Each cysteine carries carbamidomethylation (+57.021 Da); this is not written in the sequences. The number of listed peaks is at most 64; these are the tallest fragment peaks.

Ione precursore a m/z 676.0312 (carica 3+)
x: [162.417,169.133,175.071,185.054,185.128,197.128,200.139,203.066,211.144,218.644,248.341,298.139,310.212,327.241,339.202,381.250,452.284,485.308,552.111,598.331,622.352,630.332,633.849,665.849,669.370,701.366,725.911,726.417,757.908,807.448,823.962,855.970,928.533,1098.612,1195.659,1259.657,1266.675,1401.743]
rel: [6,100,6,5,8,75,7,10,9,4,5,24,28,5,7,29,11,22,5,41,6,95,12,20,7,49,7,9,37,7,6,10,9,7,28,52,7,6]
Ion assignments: [(485.308, "y4+"), (928.533, "y7+ +WTR"), (1259.657, "y10+ +PSM(ox)"), (630.332, "y10++"), (665.849, "y11++ +A"), (1401.743, "y12+ +A"), (701.366, "y12++"), (757.908, "y13++ +I"), (807.448, "y14++ +V"), (855.970, "y15++ +P"), (203.066, "b2+ +DS"), (1098.612, "y9-CH4SO+"), (1195.659, "y10-CH4SO+"), (598.331, "y10-CH4SO++"), (633.849, "y11-CH4SO++"), (669.370, "y12-CH4SO++"), (725.911, "y13-CH4SO++"), (185.054, "b2-H2O+"), (298.139, "b3-H2O+"), (175.071, "a2+"), (169.133, "int(PV-CO)"), (185.128, "int(IA)"), (197.128, "int(PV)"), (211.144, "int(LP)"), (310.212, "int(LPV)"), (339.202, "int(PQI)"), (381.250, "int(PVIA)"), (452.284, "int(PVIAA)"), (726.417, "y13-CH4SO++ M+1")]
Peptide: DSLPVIAAPSM(ox)WTRPQIK, probability 0.99
Molecular formula: C91H148N24O26S
Monoisotopic mass: 2025.0717 Da
Error: +0.0 ppm
Matched intensity: 93%
Bonds covered: 9 of 17
Observed mass: 2025.072 Da
Order not fixed by the main ion series: D1-S2, P9-M11, W12-R14, P15-K18

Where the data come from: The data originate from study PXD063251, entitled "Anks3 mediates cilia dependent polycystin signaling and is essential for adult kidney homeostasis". The sample was sourced from Mus musculus. Protease used: trypsin. The instrument in this experiment was Q Exactive Plus.